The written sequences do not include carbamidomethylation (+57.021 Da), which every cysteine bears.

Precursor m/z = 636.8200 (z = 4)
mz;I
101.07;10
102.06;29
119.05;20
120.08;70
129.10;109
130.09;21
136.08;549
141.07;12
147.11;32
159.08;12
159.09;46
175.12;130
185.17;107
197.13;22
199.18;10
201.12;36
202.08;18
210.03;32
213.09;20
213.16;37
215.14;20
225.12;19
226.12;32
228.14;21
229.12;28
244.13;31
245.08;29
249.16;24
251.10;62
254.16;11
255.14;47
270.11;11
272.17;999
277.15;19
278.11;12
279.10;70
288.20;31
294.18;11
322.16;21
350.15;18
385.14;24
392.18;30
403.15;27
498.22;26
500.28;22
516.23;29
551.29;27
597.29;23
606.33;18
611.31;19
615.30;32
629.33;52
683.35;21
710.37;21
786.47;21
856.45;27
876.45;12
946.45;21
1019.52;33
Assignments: E immonium at 102.06 | Y immonium at 136.08 | internal GT-H2O at 141.07 | internal GT at 159.08 | y1 at 175.12 | a2 at 185.17 | internal DL-CO at 201.12 | internal DP at 213.09 | b2 at 213.16 | internal NI at 228.14 | internal DL at 229.12 | internal DK at 244.13 | internal ED at 245.08 | internal LY-CO at 249.16 | internal YD-CO at 251.10 | y2-H2O at 254.16 | y2-NH3 at 255.14 | y2 at 272.17 | internal LY at 277.15 | internal YN at 278.11 | internal YD at 279.10 | internal DLY at 392.18 | internal GTED at 403.15 | b6-H2O at 597.29 | b6 at 615.30 | y5 at 629.33 | b7-H2O at 710.37 | y7 at 856.45 | y8 at 1019.52
Sequences that fit:
1) VLGTEDLYDYIDKYNIELDPR | 0.90
Mods: none
Elemental formula: C115H174N26O39
Precursor error: +3.0 ppm
Explained intensity: 76%
From protein: Casein kinase II subunit alpha (CSNK2A1, P68400)
Taxon: Homo sapiens
Precursor neutral mass: 2543.251 Da
Residues whose order the peaks leave open: V1-L2, G3-D6, L7-K13, N15-I16, E17-D19

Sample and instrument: Species of origin: Homo sapiens. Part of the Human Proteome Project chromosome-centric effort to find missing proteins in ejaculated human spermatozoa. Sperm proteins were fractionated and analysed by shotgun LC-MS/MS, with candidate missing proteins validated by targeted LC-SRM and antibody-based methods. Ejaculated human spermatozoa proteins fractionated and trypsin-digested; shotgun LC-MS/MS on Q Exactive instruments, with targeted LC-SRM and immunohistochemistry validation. Sample conditions: material: ejaculated spermatozoa. Digestion: trypsin. Fragmentation was carried out by HCD.